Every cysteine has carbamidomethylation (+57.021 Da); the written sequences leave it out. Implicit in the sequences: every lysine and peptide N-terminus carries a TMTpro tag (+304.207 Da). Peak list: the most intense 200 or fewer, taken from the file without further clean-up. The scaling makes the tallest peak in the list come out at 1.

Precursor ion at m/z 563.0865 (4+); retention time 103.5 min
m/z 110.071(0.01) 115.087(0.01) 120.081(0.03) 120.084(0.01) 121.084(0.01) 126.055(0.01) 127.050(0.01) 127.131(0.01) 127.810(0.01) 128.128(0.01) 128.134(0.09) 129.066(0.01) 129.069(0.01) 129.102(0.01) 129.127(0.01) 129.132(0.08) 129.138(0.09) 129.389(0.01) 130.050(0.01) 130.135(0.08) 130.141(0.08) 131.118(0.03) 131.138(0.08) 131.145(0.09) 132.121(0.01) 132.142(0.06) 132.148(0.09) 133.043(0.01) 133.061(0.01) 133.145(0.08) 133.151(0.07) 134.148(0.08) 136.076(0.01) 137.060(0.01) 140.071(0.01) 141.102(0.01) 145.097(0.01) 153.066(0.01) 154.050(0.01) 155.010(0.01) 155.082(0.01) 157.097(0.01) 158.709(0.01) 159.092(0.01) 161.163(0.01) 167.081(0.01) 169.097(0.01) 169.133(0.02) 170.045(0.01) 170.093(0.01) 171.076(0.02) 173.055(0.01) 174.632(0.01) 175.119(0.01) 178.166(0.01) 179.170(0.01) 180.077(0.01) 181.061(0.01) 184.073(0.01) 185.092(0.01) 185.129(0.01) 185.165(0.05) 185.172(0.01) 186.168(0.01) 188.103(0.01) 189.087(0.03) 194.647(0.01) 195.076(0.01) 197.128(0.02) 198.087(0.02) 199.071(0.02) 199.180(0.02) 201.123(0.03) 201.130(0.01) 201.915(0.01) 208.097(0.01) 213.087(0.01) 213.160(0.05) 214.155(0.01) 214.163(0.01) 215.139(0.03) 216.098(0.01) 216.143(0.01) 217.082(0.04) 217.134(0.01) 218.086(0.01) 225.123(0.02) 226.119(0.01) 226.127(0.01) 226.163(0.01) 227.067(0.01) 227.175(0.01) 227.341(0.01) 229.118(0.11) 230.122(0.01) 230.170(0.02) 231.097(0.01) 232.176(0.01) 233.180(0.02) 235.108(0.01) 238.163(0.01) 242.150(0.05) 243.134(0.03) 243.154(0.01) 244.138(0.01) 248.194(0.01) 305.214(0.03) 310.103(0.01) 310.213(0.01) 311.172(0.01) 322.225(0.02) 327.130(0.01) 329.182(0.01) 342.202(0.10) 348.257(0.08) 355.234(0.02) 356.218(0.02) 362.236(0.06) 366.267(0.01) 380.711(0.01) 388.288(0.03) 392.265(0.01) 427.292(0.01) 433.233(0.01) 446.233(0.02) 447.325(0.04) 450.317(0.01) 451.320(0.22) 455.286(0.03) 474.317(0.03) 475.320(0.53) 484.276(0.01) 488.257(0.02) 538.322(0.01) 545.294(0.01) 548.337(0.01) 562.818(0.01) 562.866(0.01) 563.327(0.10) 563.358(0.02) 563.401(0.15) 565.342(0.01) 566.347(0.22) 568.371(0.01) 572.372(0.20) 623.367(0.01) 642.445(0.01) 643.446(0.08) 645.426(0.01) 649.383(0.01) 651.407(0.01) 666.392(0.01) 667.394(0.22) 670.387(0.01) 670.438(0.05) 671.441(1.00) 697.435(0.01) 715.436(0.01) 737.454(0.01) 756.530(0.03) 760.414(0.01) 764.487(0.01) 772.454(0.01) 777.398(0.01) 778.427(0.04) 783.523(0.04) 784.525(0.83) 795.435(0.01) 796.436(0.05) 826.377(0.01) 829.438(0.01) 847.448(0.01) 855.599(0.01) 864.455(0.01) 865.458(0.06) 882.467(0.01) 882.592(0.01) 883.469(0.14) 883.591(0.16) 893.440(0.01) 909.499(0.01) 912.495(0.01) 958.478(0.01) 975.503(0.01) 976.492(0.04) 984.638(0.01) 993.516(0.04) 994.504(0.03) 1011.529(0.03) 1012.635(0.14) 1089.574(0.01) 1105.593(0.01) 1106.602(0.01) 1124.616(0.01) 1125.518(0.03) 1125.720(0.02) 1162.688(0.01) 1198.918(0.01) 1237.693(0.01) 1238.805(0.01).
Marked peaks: 451.320 y1+, 226.163 y1++, 566.347 y2+, 667.394 y3+, 796.436 y4+, 883.469 y5+, 1011.529 y6+, 1124.616 y7+, 1237.693 y8+, 362.236 b1+, 475.320 b2+, 572.372 b3+, 671.441 b4+, 784.525 b5+, 883.591 b6+, 1012.635 b7+, 1125.720 b8+, 1238.805 b9+, 548.337 y2-H2O+, 649.383 y3-H2O+, 778.427 y4-H2O+, 865.458 y5-H2O+, 433.233 y5-H2O++, 993.516 y6-H2O+, 994.504 y6-NH3+, 447.325 a2+, 643.446 a4+, 756.530 a5+, 855.599 a6+, 984.638 a7+, 169.133 internal PV-CO, 185.165 internal VL-CO, 188.103 internal QS-CO, 189.087 internal SE-CO, 197.128 internal PV, 198.087 internal QS-H2O, 199.071 internal SE-H2O, 199.180 internal LL-CO, 201.123 internal VE-CO, 213.087 internal ET-H2O, 213.160 internal VL, 214.155 internal LQ-CO, 215.139 internal EL-CO, 216.098 internal QS, 217.082 internal SE, 225.123 internal EL-H2O, 227.175 internal LL, 229.118 internal VE, 231.097 internal ET, 242.150 internal LQ, 243.134 internal EL, 310.213 internal LPV, 311.172 internal LQS-H2O, 329.182 internal LQS, 342.202 internal LVE, 355.234 internal LLQ, 356.218 internal ELL, 455.286 internal LVEL, 484.276 internal ELLQ, 538.322 internal PVLVE, 651.407 internal PVLVEL, 305.214 intact tag, 127.131 reporter, 128.128 reporter, 128.134 reporter, 129.127 reporter, 129.132 reporter, 129.138 reporter, 130.135 reporter, 130.141 reporter, 131.138 reporter, 131.145 reporter, 132.142 reporter, 132.148 reporter, 133.145 reporter, 133.151 reporter, 134.148 reporter, 186.168 internal VL-CO iso1, 214.163 internal VL iso1, 216.143 internal EL-CO iso1, 218.086 internal SE iso1, 226.127 internal EL-H2O iso1, 230.122 internal VE iso1, 243.154 internal LQ iso1, 244.138 internal EL iso1
Best hit: GLPVLVELLQSETDK
Probability correct: 0.99
Alternative assignments: none
Mods: only the fixed ones
Calculated mass: 2248.3175 Da
Error: -0.3 ppm
Matched intensity: 84%
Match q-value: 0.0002
Neutral mass: 2248.317 Da
Stretches of unproven order: none

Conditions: The sample under study is from Rattus norvegicus. Recorded for this sample: material: hippocampus; time: aged (70 weeks old at start); tmt mix: ethanol gavage and water gavage rats; fraction: 12. Enzymatic digestion was performed using trypsin. MS/MS acquired on Q Exactive HF.